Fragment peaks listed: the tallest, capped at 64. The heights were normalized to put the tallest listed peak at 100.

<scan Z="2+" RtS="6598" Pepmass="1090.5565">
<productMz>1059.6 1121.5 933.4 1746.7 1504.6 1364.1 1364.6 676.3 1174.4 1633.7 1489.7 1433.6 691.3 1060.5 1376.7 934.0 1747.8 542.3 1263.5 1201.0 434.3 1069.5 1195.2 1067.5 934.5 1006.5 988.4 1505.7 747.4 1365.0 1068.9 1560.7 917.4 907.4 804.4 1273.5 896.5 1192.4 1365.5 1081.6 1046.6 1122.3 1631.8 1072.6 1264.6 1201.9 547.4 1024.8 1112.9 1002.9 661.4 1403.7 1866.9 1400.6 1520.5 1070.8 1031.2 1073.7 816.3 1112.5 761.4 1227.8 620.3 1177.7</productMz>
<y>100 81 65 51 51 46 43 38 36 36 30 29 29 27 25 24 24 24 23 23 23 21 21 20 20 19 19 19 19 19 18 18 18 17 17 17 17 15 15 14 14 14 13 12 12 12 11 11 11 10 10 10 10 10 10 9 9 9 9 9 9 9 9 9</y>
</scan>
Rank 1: (+304.21)-ELEAC(+57.02)VDAALLAAQMDR (confident, 99%)
Modified residues: a TMTpro tag on the N-terminus and carbamidomethylation on C5
Formula: C85[13C]7H155N23[15N]2O31S2
Calculated mass: 2179.0938 Da
Intensity explained: 60%
Bonds covered: 13 of 16
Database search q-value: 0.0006
Protein match: Mesothelin (MSLN, A0A5F7ZAB2)
Taxon: Macaca mulatta
Residues whose order the peaks leave open: Q14-R17
Annotated peaks:
* 620.3 = y5
* 691.3 = y6
* 804.4 = y7
* 917.4 = y8
* 1059.6 = y10
* 1174.4 = y11
* 1273.5 = y12
* 1433.6 = y13
* 1504.6 = y14
* 1633.7 = y15
* 1746.7 = y16
* 434.3 = b1
* 547.4 = b2
* 676.3 = b3
* 747.4 = b4
* 907.4 = b5
* 1006.5 = b6
* 1121.5 = b7
* 1192.4 = b8
* 1263.5 = b9
* 1376.7 = b10
* 1489.7 = b11
* 1560.7 = b12
* 1631.8 = b13
* 988.4 = y9 or b6-H2O
* 1081.6 = prec-H2O²⁺
* 1060.5 = y10+i
* 1122.3 = b7+i
* 1264.6 = b9+i
* 1505.7 = y14+i
* 1747.8 = y16+i

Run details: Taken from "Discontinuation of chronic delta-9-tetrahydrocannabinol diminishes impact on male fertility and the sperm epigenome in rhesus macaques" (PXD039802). Species of origin: Macaca mulatta. Sample details: run type: fraction series; material: seminal fluid; mixed conditions: pre-THC, moderate THC, heavy THC and post-discontinuation samples plus pooled reference. The proteins underwent trypsin digestion. The data come from Orbitrap Fusion. Fragments were measured at unit resolution, so match them within 0.5 m/z.